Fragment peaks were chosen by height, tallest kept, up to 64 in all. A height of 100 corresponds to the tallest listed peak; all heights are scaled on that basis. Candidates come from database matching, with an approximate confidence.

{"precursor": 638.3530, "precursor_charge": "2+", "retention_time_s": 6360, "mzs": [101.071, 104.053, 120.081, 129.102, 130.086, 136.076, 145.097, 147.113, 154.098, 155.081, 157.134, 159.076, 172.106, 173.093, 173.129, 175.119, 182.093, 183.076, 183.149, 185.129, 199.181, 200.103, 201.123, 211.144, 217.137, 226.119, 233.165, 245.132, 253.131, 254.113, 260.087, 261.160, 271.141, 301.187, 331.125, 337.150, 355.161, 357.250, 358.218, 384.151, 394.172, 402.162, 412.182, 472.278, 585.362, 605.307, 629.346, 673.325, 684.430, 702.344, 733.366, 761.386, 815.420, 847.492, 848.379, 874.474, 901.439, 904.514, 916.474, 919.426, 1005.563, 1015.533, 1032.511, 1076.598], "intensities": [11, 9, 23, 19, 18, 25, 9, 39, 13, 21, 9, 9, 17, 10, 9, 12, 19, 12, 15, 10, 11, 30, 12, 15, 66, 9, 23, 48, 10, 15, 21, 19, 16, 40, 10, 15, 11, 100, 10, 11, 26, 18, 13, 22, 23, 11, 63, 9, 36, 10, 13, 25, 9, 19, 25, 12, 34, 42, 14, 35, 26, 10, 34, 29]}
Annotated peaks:
101.071: a1+
129.102: y1-H2O+
130.086: y1-NH3+
136.076: Y immonium
145.097: int AT-CO
147.113: y1+
155.081: int AT-H2O
159.076: int TG
172.106: a2+
173.093: int AT
182.093: b2-H2O+
183.076: b2-NH3+
183.149: int PI-CO
200.103: b2+
211.144: int PI
253.131: b3-H2O+
254.113: b3-NH3+
271.141: b3+
355.161: b4-NH3+
357.250: y3+
412.182: b5-NH3+
472.278: y4+
585.362: y5+
629.346: p-H2O++
673.325: b7-H2O+
684.430: y6+
847.492: y7+
901.439: b9-H2O+
904.514: y8+
1005.563: y9+
1076.598: y10+
Hits: {"QAATGYVIDPIK": 0.99}
PTMs: none; Monoisotopic mass: 1274.6871 Da; Precursor error: +3.4 ppm; Bonds covered: 9 of 11; Taxon: Homo sapiens; Neutral mass: 1274.691 Da; Order not fixed by the main ion series: Q1-A2, P10-I11

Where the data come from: Organism: Homo sapiens. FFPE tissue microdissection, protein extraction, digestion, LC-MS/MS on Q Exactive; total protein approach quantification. Experimental condition: material: colorectal tissue, microdissected cells (FFPE); clinical group: normal mucosa. MS2 fragmentation method: HCD.